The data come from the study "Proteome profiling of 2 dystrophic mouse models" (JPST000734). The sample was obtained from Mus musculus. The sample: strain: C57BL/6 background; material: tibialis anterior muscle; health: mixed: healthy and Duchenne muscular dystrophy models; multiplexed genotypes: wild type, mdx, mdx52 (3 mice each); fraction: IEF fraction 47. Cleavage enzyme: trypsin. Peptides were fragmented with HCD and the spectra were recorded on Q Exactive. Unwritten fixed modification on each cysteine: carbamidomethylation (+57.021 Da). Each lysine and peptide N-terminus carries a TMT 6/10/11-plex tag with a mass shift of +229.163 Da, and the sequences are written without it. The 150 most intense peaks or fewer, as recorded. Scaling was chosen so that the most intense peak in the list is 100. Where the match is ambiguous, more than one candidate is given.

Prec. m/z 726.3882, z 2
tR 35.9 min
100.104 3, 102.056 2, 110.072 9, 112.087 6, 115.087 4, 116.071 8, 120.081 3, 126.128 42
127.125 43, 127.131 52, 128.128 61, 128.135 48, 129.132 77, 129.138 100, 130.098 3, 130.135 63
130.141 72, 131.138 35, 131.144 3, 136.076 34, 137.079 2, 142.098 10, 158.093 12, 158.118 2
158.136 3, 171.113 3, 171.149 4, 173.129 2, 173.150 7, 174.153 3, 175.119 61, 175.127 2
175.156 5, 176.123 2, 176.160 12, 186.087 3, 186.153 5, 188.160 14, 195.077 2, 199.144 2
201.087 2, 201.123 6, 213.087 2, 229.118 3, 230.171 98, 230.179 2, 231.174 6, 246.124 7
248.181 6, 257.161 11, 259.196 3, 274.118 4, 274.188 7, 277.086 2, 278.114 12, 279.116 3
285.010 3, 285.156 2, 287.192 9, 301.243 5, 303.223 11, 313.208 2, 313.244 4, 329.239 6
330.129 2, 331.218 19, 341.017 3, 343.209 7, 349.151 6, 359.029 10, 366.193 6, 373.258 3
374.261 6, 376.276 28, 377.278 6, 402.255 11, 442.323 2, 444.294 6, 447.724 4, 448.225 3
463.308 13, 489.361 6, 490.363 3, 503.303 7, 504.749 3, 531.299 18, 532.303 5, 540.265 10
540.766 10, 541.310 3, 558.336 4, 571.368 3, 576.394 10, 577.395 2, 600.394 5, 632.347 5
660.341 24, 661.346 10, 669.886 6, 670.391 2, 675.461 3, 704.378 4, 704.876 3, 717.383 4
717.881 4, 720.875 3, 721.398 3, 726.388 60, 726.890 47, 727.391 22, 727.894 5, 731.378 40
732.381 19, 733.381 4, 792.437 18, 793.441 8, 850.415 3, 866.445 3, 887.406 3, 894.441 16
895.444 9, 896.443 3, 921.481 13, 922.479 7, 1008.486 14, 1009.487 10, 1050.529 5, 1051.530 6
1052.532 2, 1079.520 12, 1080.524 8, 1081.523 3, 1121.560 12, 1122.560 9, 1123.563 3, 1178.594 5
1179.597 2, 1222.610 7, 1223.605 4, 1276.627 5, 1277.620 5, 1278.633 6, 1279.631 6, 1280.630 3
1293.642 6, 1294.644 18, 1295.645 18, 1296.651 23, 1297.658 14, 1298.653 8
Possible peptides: {"TAEEAYNAVVR": "almost certain, 99%"}
PTMs: only the fixed ones | Chemical formula: C60[13C]4H103N16[15N]O21 | Intensity explained: 76% | Bond coverage: 10 of 10 | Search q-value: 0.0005 | From protein: Formin-like protein 3 (Fmnl3, Q6ZPF4) | Order not shown by the fragments: none
Fragment assignments:
  175.119 y1
  274.188 y2
  373.258 y3
  444.294 y4
  558.336 y5
  721.398 y6
  792.437 y7
  921.481 y8
  1050.529 y9
  1121.560 y10
  331.218 b1
  402.255 b2
  531.299 b3
  660.341 b4
  731.378 b5
  894.441 b6
  1008.486 b7
  1079.520 b8
  1178.594 b9
  158.093 y1-NH3
  257.161 y2-NH3
  541.310 y5-NH3
  704.378 y6-NH3
  303.223 a1
  374.261 a2
  503.303 a3
  632.347 a4
  866.445 a6
  1051.530 a8
  717.383 p-H2O 2+
  717.881 p-NH3 2+
  726.388 p 2+
  171.113 AV internal
  171.149 VV-CO internal
  186.087 NA internal
  199.144 VV internal
  201.087 AE internal
  278.114 YN internal
  285.156 NAV internal
  330.129 AEE internal
  349.151 AYN internal
  102.056 immonium E
  112.087 immonium R-NH3
  136.076 immonium Y
  230.171 tag ion
  126.128 reporter ion
  127.125 reporter ion
  127.131 reporter ion
  128.128 reporter ion
  128.135 reporter ion
  129.132 reporter ion
  129.138 reporter ion
  130.135 reporter ion
  130.141 reporter ion
  131.138 reporter ion
  131.144 reporter ion
  137.079 immonium Y isotope
  176.123 y1 isotope
  231.174 tag ion isotope
  279.116 YN internal isotope
  532.303 b3 isotope
  661.346 b4 isotope
  726.890 p 2+ isotope
  727.391 p 2+ 2nd isotope
  727.894 p 2+ 3rd isotope
  732.381 b5 isotope
  733.381 b5 2nd isotope
  793.441 y7 isotope
  895.444 b6 isotope
  896.443 b6 2nd isotope
  922.479 y8 isotope
  1009.487 b7 isotope
  1052.532 a8 isotope
  1080.524 b8 isotope
  1081.523 b8 2nd isotope
  1122.560 y10 isotope
  1123.563 y10 2nd isotope
  1179.597 b9 isotope